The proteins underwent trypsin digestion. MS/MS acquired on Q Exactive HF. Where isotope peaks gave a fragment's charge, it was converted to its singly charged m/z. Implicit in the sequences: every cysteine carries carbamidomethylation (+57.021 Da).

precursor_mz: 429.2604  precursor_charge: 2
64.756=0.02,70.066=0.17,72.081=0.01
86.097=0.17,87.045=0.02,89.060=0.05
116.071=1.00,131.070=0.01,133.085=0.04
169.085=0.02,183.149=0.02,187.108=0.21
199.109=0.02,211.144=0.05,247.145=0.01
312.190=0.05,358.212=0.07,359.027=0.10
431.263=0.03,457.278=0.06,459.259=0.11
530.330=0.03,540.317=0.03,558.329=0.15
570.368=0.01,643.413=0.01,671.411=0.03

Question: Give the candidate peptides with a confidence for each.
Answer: TPLFVIAP (secure, 99%)

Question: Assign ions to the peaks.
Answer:
116.071	y1
187.108	y2
86.097	imm. L/I
70.066	imm. P
558.329	b5
459.259	b4
358.212	internal PLF
457.278	internal PLFV
312.190	b3
211.144	internal PL
530.330	a5
431.263	a4
671.411	b6
540.317	b5-H2O
183.149	internal PL-CO
199.109	b2
570.368	internal PLFVI
72.081	imm. V
643.413	a6
247.145	internal FV

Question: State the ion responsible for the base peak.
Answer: The peak at m/z 116.071 belongs to y1, i.e. the last residue (P), charge 1+.

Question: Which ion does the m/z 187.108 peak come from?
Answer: m/z 187.108 is due to y2, that is, the last 2 residues (AP), charge 1+.

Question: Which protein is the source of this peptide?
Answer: Biotin carboxyl carrier protein of acetyl-CoA carboxylase 2, chloroplastic (BCCP2, Q9LLC1), residues 248 to 255 (shared; other genes: 1).